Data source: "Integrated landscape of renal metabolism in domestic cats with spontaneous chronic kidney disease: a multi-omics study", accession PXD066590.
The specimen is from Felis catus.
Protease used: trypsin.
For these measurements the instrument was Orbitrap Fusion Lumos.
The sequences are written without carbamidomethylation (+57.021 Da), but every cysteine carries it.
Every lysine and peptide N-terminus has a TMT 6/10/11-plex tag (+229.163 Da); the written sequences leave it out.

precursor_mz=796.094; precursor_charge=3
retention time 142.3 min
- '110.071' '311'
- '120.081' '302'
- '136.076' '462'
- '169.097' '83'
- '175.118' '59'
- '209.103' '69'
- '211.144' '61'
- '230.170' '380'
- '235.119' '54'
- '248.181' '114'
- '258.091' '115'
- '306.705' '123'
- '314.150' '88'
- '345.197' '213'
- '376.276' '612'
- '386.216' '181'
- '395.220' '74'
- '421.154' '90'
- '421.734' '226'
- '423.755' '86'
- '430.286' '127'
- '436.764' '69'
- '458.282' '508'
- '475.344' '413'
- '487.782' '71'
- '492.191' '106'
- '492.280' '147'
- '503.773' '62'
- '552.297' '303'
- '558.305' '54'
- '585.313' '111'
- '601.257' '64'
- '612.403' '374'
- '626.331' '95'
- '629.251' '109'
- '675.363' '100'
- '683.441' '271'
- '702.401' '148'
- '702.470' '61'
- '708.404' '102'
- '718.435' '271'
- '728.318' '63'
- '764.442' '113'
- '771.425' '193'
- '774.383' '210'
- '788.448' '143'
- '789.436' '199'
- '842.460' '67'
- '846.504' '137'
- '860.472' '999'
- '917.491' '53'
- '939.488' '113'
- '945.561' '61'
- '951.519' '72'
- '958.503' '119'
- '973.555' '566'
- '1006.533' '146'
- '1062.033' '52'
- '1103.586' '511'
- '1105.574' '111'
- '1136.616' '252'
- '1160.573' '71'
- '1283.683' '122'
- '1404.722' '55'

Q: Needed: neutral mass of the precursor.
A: A neutral mass of 2385.260 Da follows from (m/z − 1.00728) × 3.

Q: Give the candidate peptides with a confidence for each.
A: DIPFSAIYFPCYAHVK (99%)

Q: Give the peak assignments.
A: {"110.071": "imm(H)", "120.081": "imm(F)", "136.076": "imm(Y)", "209.103": "int AH", "211.144": "int IP", "230.170": "tag ion", "258.091": "int PC", "306.705": "y3++", "345.197": "b1", "376.276": "y1", "421.154": "int PCY", "423.755": "y5++", "430.286": "a2", "458.282": "b2", "475.344": "y2", "492.191": "int PCYA", "503.773": "y6++", "552.297": "y7++", "612.403": "y3", "629.251": "int PCYAH", "683.441": "y4", "702.401": "b4", "728.318": "int PCYAHV", "771.425": "b5-H2O", "789.436": "b5", "842.460": "b6-H2O", "846.504": "y5", "860.472": "b6", "945.561": "a7", "973.555": "b7", "1006.533": "y6", "1103.586": "y7", "1136.616": "b8", "1283.683": "b9"}